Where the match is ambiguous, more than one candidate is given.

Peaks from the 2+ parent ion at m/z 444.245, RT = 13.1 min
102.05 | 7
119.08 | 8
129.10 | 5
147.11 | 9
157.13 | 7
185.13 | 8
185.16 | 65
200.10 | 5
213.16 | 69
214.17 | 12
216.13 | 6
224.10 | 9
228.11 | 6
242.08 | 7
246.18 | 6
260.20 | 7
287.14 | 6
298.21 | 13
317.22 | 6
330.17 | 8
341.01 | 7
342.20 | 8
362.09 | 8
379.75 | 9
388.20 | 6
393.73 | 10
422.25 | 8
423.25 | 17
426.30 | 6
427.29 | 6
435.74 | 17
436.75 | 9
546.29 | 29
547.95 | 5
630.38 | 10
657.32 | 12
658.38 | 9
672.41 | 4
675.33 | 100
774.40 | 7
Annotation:
y4+: 546.29
y5+: 675.33
b2+: 213.16
b3+: 342.20
y2-NH3+: 287.14
y5-H2O+: 657.32
a2+: 185.16
precursor-NH3++: 435.74
Top hit: VLELEER
Chance of being right: 0.20
Lower-ranked matches: LVEIDNGK, 0.15
More than one peptide fits the precursor and some of the fragments.
Measured neutral mass: 886.475 Da

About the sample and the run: Organism(s): Homo sapiens. Sample details: strain: HepaRG; material: differentiated HepaRG cells; genotype: vector control. Peptides were generated by digestion with trypsin. Spectra were acquired on 6550 iFunnel Q-TOF LC/MS.